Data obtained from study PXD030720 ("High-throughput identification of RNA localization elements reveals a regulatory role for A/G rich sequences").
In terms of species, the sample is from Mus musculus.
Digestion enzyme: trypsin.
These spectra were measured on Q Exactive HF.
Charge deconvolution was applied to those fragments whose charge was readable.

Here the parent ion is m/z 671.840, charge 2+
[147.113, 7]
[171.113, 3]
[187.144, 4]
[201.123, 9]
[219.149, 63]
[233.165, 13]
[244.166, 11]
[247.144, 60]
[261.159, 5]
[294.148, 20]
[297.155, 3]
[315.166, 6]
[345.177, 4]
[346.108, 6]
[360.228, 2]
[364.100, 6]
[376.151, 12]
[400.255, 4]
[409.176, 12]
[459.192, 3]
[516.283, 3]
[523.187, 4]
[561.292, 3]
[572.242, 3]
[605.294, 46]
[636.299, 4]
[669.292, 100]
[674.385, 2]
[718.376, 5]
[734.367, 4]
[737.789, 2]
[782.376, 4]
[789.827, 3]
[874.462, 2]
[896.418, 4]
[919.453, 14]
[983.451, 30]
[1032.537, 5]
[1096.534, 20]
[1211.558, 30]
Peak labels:
147.11 → y1 +K
294.15 → y2 +M[Oxidation]
409.18 → y3 +D
572.24 → y4 +Y
669.29 → y5 +P
782.38 → y6 +I
896.42 → y7 +N
983.45 → y8 +S
1096.53 → y9 +I
247.14 → b2 +VF
360.23 → b3 +I
674.39 → b6 +SNI
345.18 → y3-CH4SO
605.29 → y5-CH4SO
718.38 → y6-CH4SO
919.45 → y8-CH4SO
1032.54 → y9-CH4SO
219.15 → a2
201.12 → internal-IS
233.17 → internal-FI-CO
261.16 → internal-FI
297.16 → internal-ISN-H2O
315.17 → internal-ISN
376.15 → internal-PYD
523.19 → internal-PYDM[Oxidation]
Peptide call: VFISNIPYDM[Oxidation]K (very high)
PTMs: oxidation on M10; Elemental formula: C62H95N13O18S; Monoisotopic mass: 1341.6639 Da; Bond coverage: 9 of 10; Protein match: Myelin expression factor 2 (Myef2, Q8C854); Location: 93-103; Organism: Mus musculus; Measured neutral mass: 1341.665 Da; Order not fixed by the main ion series: V1-F2